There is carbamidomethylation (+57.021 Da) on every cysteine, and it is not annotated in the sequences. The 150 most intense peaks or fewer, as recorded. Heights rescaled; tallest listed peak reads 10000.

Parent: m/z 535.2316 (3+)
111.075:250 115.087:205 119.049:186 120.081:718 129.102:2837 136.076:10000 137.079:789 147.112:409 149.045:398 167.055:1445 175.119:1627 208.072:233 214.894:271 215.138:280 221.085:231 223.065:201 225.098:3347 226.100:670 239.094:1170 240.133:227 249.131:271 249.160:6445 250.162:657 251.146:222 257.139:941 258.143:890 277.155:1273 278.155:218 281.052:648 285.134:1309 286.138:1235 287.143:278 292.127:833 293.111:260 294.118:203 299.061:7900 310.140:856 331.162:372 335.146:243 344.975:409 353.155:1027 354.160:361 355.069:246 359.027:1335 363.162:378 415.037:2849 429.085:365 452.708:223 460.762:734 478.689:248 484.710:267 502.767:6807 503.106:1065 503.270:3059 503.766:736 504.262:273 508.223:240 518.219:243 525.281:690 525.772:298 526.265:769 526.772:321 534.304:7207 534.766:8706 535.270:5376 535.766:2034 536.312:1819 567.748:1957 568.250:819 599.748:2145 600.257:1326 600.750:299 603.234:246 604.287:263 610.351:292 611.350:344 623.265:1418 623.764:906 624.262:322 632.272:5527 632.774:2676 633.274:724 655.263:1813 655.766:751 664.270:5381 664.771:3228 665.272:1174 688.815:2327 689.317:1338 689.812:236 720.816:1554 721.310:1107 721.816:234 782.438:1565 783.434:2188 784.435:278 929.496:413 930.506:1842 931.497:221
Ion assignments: 136.076 (Y immonium) | 137.079 (Y immonium isotope) | 175.119 (y1) | 249.160 (a2) | 250.162 (a2 isotope) | 277.155 (b2) | 331.162 (y5-CH4SO(2+)) | 363.162 (y5(2+)) | 452.708 (y7-CH4SO(2+)) | 484.710 (y7(2+)) | 567.748 (y9-CH4SO(2+)) | 568.250 (y9-CH4SO(2+) isotope) | 599.748 (y9(2+)) | 632.272 (y10-CH4SO(2+)) | 632.774 (y10-CH4SO(2+) isotope) | 633.274 (y10-CH4SO(2+) 2nd isotope) | 655.263 (y10-H2O(2+)) | 655.766 (y10-H2O(2+) isotope) | 664.270 (y10(2+)) | 664.771 (y10(2+) isotope) | 665.272 (y10(2+) 2nd isotope) | 688.815 (y11-CH4SO(2+)) | 689.317 (y11-CH4SO(2+) isotope) | 720.816 (y11(2+))
Top candidate: YLETEQDM[Oxidation]SCRR
Estimated confidence: firm
Alternatives: -
Explained intensity: 37%
Bonds covered: 6 of 11
Organism: Nasonia vitripennis
Observed mass: 1602.673 Da
Order not fixed by the main ion series: T4-E5, Q6-D7, M8-R11

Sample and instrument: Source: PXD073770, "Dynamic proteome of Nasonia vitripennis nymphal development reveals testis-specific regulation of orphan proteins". Source organism: Nasonia vitripennis. Protease for the digest: trypsin. Instrument | Q Exactive HF.